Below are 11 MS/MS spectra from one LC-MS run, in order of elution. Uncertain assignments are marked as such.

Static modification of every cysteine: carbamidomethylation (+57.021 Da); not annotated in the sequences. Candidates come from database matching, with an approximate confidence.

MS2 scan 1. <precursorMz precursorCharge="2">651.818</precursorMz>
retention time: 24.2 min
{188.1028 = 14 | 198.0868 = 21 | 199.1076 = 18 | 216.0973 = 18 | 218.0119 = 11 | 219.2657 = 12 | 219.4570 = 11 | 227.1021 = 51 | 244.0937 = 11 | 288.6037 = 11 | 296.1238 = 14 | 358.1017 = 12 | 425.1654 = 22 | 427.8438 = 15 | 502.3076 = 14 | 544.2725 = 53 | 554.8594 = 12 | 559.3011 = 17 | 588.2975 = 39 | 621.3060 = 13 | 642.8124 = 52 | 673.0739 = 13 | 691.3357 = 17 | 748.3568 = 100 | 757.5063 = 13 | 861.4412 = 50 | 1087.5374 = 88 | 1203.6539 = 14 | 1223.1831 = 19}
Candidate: QSPELGGSSSTPR, fairly high, 90%
Order not fixed by the main ion series: Q1-S2, P3-E4, G7-R13
Matched peaks: 748.3568 is y8 | 1087.5374 is y11 | 544.2725 is y11²⁺ | 642.8124 is parent-H2O²⁺ | 227.1021 is int(PE) | 861.4412 is y9 | 425.1654 is b4-NH3 | 198.0868 is b2-H2O | 199.1076 is int(TP) | 216.0973 is b2 | 691.3357 is y7 | 188.1028 is a2 | 296.1238 is b3-NH3

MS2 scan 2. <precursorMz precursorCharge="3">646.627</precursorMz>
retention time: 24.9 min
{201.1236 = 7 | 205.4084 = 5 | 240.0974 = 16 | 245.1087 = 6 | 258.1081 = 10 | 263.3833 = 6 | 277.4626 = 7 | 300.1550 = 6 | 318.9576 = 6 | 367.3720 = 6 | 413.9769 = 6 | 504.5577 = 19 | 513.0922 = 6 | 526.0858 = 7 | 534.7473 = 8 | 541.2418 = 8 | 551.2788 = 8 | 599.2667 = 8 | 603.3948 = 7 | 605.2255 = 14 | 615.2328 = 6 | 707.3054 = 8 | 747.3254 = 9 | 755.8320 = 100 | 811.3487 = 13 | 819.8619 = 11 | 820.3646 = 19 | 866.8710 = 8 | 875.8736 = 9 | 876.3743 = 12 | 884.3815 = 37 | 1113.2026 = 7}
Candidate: AVEQPSEERENAMYER, fairly high, 90%
Order not fixed by the main ion series: A1-V2, S6-E7, R9-R16
Matched peaks: 755.8320 is y12²⁺ | 884.3815 is y14²⁺ | 820.3646 is y13²⁺ M+1 | 240.0974 is int(EQ-H2O) | 811.3487 is y13-NH3²⁺ | 876.3743 is y14-NH3²⁺ M+1 | 819.8619 is y13²⁺ | 258.1081 is int(EQ) | 747.3254 is y12-NH3²⁺ | 875.8736 is y14-NH3²⁺ | 707.3054 is y11²⁺ | 599.2667 is y9²⁺ | 534.7473 is y8²⁺ | 300.1550 is b3

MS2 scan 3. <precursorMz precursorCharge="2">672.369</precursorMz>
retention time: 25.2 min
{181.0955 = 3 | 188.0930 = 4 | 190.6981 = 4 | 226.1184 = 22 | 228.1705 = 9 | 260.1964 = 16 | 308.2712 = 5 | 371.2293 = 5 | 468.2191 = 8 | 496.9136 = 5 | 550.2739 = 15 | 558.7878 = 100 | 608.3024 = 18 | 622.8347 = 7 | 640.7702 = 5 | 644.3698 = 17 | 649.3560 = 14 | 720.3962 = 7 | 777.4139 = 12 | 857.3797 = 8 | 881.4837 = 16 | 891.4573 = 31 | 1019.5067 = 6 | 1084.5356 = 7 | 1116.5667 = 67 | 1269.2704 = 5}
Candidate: VKPQNGAPYEIK, high, 99%
Order not fixed by the main ion series: P8-E10, I11-K12
Matched peaks: 558.7878 is y10²⁺ | 1116.5667 is y10 | 891.4573 is y8 | 226.1184 is int(PQ) | 260.1964 is y2 | 550.2739 is y10-NH3²⁺ | 649.3560 is y5 | 777.4139 is y7 | 228.1705 is b2 | 468.2191 is int(PQNGA) | 1084.5356 is b10 | 622.8347 is y11²⁺ | 720.3962 is y6 | 1019.5067 is y9 | 371.2293 is y3-H2O

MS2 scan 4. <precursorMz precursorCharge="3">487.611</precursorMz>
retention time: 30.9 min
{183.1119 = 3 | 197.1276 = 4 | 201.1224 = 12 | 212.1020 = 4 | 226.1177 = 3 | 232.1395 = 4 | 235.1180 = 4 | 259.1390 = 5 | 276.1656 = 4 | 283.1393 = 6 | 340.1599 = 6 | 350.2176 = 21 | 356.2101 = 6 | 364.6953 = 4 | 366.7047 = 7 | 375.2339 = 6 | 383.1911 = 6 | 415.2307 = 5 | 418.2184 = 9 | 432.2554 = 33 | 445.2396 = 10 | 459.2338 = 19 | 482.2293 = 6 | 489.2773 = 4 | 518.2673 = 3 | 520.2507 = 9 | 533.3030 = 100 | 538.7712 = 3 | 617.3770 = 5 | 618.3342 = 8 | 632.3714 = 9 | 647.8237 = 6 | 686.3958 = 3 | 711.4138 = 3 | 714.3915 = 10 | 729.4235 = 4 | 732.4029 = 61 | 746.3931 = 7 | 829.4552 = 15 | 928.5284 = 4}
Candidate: LVHPVADPVTGVTR, high, 99%
Order not fixed by the main ion series: L1-H3, P4-A6, T13-R14
Matched peaks: 533.3030 is y5 | 732.4029 is b7 | 432.2554 is y4 | 350.2176 is b3 | 829.4552 is b8 | 201.1224 is int(VT) | 714.3915 is b7-H2O | 632.3714 is y6 | 366.7047 is b7²⁺ | 383.1911 is int(PVAD) | 356.2101 is y7-H2O²⁺ | 375.2339 is y3 | 617.3770 is b6 | 259.1390 is y2-NH3 | 415.2307 is b8²⁺ | 235.1180 is int(HP) | 928.5284 is b9 | 197.1276 is int(PV) | 729.4235 is y7 | 276.1656 is y2 | 183.1119 is int(VT-H2O) | 711.4138 is y7-H2O

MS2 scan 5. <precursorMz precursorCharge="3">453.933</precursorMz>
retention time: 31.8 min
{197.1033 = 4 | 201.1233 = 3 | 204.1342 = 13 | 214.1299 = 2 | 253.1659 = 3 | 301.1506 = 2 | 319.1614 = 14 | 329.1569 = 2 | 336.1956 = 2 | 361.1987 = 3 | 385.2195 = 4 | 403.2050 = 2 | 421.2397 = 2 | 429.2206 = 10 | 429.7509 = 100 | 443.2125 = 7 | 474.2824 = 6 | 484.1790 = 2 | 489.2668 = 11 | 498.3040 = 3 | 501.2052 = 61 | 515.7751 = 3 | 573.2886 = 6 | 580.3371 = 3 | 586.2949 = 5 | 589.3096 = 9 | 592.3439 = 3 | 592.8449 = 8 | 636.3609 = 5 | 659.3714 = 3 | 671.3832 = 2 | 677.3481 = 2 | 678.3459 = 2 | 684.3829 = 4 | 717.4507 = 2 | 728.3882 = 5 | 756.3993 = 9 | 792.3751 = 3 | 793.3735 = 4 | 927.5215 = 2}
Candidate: TVNEAKSLGLSIK, low, 60%; or something else, low, 40%
Matched peaks: 201.1233 is b2 | 580.3371 is y11²⁺ | 717.4507 is y7
Probably co-isolated: GRDGDLRDIWR (3+), giving 214.1299 is b2 | 329.1569 is b3 | 361.1987 is y2 | 474.2824 is y3 | 501.2052 is b5 | 589.3096 is y4

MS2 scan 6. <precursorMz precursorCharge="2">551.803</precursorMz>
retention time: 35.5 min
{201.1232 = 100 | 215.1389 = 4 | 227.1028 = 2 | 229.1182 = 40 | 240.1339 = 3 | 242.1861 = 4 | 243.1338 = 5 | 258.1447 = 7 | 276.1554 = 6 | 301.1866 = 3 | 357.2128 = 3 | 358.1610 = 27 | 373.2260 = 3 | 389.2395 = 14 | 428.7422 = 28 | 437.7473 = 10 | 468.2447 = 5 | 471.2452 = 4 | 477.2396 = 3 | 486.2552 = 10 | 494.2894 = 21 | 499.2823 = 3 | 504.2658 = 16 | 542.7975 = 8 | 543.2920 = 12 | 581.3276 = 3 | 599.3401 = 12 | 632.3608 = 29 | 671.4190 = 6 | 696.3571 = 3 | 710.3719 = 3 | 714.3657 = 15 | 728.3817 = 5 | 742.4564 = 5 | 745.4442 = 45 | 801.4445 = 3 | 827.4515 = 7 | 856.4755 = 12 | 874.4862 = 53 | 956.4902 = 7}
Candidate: ISGVLEDLEK, fairly high, 95%
Order not fixed by the main ion series: I1-S2, L5-E6
Matched peaks: 201.1232 is b2 | 229.1182 is int(DL) | 358.1610 is int(LED) | 504.2658 is y4 | 714.3657 is b7 | 389.2395 is y3 | 599.3401 is b6 | 543.2920 is parent-NH3²⁺ | 486.2552 is y4-H2O | 542.7975 is parent-H2O²⁺ | 827.4515 is b8 | 956.4902 is b9 | 258.1447 is b3 | 276.1554 is y2 | 243.1338 is int(LE) | 728.3817 is y6-H2O | 471.2452 is int(LEDL) | 215.1389 is int(LE-CO) | 357.2128 is b4 | 240.1339 is b3-H2O | 696.3571 is b7-H2O | 581.3276 is b6-H2O

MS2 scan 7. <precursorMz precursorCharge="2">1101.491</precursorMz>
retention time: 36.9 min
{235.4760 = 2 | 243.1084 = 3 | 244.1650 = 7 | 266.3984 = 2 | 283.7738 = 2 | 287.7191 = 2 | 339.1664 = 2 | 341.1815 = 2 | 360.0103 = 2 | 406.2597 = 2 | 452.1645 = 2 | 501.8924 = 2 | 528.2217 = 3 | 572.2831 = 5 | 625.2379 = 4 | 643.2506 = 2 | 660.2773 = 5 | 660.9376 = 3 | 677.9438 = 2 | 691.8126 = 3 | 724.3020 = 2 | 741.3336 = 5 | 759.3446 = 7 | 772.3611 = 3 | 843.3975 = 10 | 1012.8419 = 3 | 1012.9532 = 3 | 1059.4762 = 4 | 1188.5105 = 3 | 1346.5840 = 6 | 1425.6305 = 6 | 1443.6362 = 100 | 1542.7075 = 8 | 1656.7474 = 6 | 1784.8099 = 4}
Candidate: AAGSMGANVPGTETDAAESFYR, fairly high, 90%
Order not fixed by the main ion series: A1-M5, G6-A7, G11-T12, T14-D15, A17-E18, S19-R22
Matched peaks: 1443.6362 is y13 | 843.3975 is y7 | 1542.7075 is y14 | 759.3446 is b9 | 1425.6305 is y13-H2O | 1656.7474 is y15 | 1346.5840 is y12 | 572.2831 is y4 | 660.2773 is b8 | 741.3336 is b9-H2O | 1059.4762 is y9 | 1784.8099 is y17 | 243.1084 is int(GAN) | 772.3611 is y6 | 1188.5105 is y10 | 528.2217 is b7-H2O | 643.2506 is b8-NH3

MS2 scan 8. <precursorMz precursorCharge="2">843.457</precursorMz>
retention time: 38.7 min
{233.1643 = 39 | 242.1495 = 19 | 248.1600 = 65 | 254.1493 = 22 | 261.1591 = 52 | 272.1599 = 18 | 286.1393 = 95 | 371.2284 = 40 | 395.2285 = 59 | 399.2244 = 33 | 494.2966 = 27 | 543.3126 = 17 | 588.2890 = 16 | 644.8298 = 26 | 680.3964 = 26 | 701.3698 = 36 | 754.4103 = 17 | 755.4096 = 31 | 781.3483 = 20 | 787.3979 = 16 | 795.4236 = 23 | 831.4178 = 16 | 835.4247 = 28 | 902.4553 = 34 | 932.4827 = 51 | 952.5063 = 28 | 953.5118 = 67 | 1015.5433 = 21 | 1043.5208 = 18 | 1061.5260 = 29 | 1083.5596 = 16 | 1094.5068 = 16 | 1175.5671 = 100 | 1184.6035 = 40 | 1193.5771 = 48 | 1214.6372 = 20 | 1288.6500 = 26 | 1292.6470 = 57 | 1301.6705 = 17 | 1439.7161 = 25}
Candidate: IASISAQLAEAEINQK, high, 99%
Order not fixed by the main ion series: I1-S3, E10-E12, I13-K16
Matched peaks: 1184.6035 is b12 | 902.4553 is y8 | 254.1493 is b3-H2O | 1015.5433 is y9 | 1214.6372 is y11 | 272.1599 is b3 | 543.3126 is b6 | 1301.6705 is y12 | 831.4178 is y7

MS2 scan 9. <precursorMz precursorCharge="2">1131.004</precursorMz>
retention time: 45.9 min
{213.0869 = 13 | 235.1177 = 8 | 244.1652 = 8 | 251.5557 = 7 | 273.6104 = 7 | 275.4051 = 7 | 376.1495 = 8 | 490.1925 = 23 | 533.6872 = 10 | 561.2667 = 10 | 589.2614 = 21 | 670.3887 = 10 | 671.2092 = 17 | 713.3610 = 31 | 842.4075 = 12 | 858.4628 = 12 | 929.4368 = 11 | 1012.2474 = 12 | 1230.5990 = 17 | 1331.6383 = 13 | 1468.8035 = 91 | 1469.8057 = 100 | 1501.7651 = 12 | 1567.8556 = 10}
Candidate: (pyro)-QSCENSAGLTSLTSEPWGPEK, fairly high, 90%
Order not fixed by the main ion series: Q1-A7, G8-L9, S11-T13, P16-K21
Matched peaks: 713.3610 is y6 | 1230.5990 is y11 | 671.2092 is b6-H2O | 1331.6383 is y12 | 842.4075 is y7 | 1501.7651 is y14 | 929.4368 is y8

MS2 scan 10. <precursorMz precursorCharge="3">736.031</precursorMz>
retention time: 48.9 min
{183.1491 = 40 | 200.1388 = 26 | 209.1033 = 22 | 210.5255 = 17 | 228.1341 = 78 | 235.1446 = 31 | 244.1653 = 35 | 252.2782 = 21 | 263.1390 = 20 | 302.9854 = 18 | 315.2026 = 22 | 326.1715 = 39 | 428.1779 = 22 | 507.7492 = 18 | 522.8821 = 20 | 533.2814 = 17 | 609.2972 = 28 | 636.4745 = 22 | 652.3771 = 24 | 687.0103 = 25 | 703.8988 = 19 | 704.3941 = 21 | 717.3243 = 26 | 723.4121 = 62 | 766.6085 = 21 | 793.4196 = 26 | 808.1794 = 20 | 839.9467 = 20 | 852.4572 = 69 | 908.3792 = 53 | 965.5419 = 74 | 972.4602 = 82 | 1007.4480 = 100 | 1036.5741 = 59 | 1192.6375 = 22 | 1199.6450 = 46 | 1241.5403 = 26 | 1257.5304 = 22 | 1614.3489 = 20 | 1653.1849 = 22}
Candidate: FPDNTFDAVYAIEATVHAPK, fairly high, 90%
Order not fixed by the main ion series: P2-A8, T15-H17, P19-K20
Matched peaks: 1007.4480 is b9 | 965.5419 is y9 | 852.4572 is y8 | 723.4121 is y7 | 1036.5741 is y10 | 908.3792 is b8 | 1199.6450 is y11 | 244.1653 is y2 | 235.1446 is int(VY-CO) | 1241.5403 is b11 | 687.0103 is y19³⁺ | 652.3771 is y6 | 315.2026 is y3 | 428.1779 is int(PDNT) | 209.1033 is int(HA) | 263.1390 is int(VY)

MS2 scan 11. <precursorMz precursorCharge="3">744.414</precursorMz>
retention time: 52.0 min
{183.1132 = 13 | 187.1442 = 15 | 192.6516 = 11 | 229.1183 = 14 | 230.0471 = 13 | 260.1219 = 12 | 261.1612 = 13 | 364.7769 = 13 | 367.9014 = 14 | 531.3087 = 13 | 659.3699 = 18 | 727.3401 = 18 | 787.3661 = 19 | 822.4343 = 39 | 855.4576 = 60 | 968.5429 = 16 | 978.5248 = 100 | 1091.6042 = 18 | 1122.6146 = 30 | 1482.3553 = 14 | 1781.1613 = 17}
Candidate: ADKNVLDVLATIGVYQDGVIK, fairly high, 90%
Order not fixed by the main ion series: A1-V8, A10-T11, G13-V14, D17-K21
Matched peaks: 978.5248 is y9 | 855.4576 is b8 | 822.4343 is y7 | 1122.6146 is b11-H2O | 1091.6042 is y10 | 659.3699 is y6 | 968.5429 is b9 | 229.1183 is int(LD) | 531.3087 is y5

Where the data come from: The origin of the sample is Thermochaetoides thermophila. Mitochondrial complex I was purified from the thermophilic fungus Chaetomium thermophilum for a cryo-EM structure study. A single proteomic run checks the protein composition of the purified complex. Digested with trypsin. Instrument: Orbitrap Fusion Lumos (fragmentation by HCD).